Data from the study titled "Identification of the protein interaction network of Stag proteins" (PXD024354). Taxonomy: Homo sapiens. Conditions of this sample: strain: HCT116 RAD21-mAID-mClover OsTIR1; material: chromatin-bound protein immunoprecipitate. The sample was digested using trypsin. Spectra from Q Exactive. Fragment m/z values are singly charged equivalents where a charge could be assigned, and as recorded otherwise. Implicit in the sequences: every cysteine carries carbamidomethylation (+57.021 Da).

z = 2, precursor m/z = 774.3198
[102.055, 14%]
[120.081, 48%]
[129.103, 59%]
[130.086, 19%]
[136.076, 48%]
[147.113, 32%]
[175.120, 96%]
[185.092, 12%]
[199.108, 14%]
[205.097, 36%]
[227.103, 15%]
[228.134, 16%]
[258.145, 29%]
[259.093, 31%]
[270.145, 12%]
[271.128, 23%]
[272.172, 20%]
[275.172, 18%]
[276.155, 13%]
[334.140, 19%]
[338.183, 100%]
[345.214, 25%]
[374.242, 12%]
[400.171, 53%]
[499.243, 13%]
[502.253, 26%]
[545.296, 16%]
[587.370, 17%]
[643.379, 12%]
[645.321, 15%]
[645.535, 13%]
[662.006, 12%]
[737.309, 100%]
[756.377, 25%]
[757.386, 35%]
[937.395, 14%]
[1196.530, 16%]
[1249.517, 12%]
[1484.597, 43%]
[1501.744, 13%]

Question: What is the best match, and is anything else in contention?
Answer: FGEYNSNM(ox)SPEEK
Posterior probability: 99%

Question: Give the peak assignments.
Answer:
ion	m/z
y1-H2O	129.10
immonium F	120.08
immonium Y	136.08
b2	205.10
y1	147.11
y2-H2O	258.15
y4	502.25
b3	334.14
y1-NH3	130.09
immonium E	102.06
y8	937.40
y2	276.16